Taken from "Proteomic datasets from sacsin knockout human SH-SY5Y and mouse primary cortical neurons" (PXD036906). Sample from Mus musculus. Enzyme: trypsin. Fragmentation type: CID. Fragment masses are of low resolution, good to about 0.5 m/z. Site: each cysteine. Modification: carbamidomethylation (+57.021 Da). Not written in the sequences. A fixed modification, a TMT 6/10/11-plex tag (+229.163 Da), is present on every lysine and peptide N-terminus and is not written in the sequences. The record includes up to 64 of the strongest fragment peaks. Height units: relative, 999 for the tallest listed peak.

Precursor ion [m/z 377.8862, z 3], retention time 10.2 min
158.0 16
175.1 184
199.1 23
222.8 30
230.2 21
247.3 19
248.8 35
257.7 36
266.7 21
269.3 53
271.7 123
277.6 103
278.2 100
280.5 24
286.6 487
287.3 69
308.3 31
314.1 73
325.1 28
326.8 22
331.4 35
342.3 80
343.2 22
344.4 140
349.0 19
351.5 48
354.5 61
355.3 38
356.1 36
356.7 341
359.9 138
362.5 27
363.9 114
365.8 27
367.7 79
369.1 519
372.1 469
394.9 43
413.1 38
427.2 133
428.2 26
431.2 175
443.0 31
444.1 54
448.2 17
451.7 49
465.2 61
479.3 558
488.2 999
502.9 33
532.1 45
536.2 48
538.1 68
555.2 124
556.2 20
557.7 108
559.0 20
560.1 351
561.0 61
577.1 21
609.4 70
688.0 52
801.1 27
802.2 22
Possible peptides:
#1 TLENNRR | 95%
Modified residues: only the fixed ones
Formula: C43[13C]4H83N16[15N]O15
Theoretical neutral mass: 1130.6359 Da
Error: +0.8 ppm
Share of listed intensity explained: 22%
From protein: Metabotropic glutamate receptor 7 (Grm7, Q68ED2)
Residues: 354-360
Measured neutral mass: 1130.637 Da
Order not shown by the fragments: T1-N4, N5-R6
Peak annotations: 175.1: y1; 344.4: b4++; 372.1: prec-H2O+++; 427.2: y3-H2O; 428.2: y3-H2O iso1; 479.3: b6++